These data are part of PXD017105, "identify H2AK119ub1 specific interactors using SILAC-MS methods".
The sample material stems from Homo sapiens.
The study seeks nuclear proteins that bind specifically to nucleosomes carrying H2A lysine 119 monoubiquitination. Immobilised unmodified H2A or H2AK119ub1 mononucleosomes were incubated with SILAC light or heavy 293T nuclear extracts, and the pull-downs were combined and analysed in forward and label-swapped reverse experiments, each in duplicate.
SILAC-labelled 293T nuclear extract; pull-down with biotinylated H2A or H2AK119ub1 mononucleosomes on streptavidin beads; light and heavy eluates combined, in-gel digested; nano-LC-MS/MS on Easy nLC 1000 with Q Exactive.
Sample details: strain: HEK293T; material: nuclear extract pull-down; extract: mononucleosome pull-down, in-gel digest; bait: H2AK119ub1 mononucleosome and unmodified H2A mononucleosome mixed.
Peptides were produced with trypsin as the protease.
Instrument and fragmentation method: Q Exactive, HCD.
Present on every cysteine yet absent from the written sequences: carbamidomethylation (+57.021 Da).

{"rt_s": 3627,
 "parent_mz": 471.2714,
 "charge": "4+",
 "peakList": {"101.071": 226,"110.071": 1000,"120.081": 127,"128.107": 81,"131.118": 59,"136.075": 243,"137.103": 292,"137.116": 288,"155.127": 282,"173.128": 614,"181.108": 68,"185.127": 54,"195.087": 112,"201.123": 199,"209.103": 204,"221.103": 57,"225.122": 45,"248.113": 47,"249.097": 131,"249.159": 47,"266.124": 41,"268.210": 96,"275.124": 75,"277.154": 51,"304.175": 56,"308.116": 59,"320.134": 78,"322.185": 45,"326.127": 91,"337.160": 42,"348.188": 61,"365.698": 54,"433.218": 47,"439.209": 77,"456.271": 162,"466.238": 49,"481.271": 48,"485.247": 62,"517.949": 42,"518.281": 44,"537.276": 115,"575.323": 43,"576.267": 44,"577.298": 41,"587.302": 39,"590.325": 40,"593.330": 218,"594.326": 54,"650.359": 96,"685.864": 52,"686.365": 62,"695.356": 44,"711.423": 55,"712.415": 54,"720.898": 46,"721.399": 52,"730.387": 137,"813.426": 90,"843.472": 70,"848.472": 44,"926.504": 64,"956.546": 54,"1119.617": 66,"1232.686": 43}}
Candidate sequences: {"ISLQHALYLLHHGMLK(+8)": "99%"}
Mods: a heavy SILAC label on K16 | Elemental formula: C81[13C]6H140N22[15N]2O20S | Precursor error: +1.4 ppm | Explained intensity: 72% | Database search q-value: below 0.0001 | Protein match: TATA box-binding protein-associated factor RNA polymerase I subunit A (TAF1A, Q15573) | Residues whose order the peaks leave open: L3-Q4, H5-A6, G13-M14
Annotated peaks: 155.13 y1 | 268.21 y2 | 456.27 y4 | 593.33 y5 | 730.39 y6 | 365.70 y6++ | 843.47 y7 | 956.55 y8 | 1119.62 y9 | 1232.69 y10 | 720.90 y12++ | 590.33 y15+++ | 201.12 b2 | 650.36 b6 | 926.50 b8 | 137.12 y1-H2O | 173.13 a2 | 181.11 HA-CO internal | 185.13 AL internal | 195.09 HG internal | 209.10 HA internal | 249.16 LY-CO internal | 266.12 QH internal | 275.12 HH internal | 277.15 LY internal | 322.19 HAL internal | 326.13 HGM internal | 337.16 QHA internal | 348.19 ALY internal | 439.21 HGML internal | 466.24 SLQH internal | 485.25 HALY internal | 101.07 imm. Q | 110.07 imm. H | 136.08 imm. Y | 721.40 y12++ isotope